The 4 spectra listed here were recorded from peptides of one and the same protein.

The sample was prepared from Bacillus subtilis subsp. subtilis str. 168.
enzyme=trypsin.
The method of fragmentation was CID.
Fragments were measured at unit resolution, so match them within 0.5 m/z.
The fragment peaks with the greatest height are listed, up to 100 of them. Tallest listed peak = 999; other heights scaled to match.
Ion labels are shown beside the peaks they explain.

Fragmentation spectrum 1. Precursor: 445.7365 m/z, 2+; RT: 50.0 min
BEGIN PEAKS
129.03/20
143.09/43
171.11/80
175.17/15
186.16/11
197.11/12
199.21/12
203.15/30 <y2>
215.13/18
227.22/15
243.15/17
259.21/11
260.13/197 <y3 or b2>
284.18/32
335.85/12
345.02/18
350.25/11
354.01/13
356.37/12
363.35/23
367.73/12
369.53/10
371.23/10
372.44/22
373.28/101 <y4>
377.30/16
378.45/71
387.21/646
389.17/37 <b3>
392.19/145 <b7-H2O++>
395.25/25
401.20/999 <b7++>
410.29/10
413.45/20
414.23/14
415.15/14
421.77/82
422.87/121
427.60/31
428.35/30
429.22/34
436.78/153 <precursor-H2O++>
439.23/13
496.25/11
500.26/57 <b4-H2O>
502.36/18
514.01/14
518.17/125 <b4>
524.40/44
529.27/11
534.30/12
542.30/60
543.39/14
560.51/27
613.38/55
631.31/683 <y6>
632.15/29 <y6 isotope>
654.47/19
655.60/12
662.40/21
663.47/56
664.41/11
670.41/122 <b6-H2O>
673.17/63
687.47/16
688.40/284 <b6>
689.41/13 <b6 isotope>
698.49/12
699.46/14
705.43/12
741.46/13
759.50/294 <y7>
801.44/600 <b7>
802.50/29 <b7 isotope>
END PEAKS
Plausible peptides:
- MKEELGLA: firm

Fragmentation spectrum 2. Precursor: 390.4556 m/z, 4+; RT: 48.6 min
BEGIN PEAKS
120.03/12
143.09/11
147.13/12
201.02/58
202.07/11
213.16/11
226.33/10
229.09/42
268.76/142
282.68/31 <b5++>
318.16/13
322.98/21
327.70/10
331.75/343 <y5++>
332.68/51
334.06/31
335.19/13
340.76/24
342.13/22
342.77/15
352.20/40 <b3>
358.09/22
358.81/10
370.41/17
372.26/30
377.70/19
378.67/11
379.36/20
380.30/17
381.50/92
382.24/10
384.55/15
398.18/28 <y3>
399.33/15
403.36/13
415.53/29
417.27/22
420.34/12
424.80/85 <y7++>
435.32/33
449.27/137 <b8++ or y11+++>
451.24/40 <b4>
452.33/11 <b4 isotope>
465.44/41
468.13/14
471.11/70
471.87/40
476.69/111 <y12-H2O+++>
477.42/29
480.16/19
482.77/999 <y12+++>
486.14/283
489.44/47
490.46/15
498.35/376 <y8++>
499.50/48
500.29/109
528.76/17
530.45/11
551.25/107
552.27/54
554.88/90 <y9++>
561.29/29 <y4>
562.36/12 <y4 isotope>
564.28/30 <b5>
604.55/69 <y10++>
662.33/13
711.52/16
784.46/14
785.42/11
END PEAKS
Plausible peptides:
- LTHVLFADTYNHK: firm

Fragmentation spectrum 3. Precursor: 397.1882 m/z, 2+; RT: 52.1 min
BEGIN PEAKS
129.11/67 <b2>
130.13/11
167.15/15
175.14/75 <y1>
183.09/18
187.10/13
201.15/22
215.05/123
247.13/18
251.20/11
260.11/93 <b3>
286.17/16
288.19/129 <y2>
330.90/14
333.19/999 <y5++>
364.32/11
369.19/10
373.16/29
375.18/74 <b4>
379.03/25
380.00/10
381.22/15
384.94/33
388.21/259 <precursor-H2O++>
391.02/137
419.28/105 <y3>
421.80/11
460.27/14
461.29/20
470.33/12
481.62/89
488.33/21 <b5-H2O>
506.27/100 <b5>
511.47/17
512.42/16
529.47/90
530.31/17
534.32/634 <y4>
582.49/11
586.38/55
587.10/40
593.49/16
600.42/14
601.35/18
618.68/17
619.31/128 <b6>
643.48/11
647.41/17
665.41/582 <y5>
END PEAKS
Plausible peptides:
- GAMDMIR: firm

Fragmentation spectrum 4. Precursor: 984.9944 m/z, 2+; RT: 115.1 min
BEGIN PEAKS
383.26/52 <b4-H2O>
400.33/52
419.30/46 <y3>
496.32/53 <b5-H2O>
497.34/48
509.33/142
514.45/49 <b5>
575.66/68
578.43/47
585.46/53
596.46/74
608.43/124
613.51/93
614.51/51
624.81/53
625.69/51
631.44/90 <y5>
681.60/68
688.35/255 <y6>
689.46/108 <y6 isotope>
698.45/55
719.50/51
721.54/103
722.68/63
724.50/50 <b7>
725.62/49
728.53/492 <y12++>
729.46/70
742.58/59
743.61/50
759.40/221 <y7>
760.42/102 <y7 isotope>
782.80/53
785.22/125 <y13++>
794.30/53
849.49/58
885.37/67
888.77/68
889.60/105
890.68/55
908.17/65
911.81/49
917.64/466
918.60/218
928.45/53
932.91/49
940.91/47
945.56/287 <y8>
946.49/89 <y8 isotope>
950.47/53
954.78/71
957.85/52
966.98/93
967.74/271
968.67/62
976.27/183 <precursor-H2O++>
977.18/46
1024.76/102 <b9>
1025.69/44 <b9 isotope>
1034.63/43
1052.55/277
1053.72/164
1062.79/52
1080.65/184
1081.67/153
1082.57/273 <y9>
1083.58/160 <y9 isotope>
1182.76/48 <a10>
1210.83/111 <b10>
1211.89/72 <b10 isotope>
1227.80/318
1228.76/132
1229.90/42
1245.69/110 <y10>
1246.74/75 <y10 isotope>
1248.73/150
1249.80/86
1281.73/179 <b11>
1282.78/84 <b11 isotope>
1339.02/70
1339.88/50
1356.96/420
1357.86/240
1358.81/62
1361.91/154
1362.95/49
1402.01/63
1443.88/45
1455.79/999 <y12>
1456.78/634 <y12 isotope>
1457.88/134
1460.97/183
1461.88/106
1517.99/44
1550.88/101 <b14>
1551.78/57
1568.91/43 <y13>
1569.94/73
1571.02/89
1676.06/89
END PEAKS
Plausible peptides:
- LSSLLPLYHWAGPDEDR: firm

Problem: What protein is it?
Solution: Protein IolH (iolH, P42418).

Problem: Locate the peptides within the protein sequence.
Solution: LSSLLPLYHWAGPDEDR (67-83), GAMDMIR (157-163), LTHVLFADTYNHK (200-212), MKEELGLA (282-289).

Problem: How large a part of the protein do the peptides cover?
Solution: Sequence coverage is 16% (45 of 289 residues).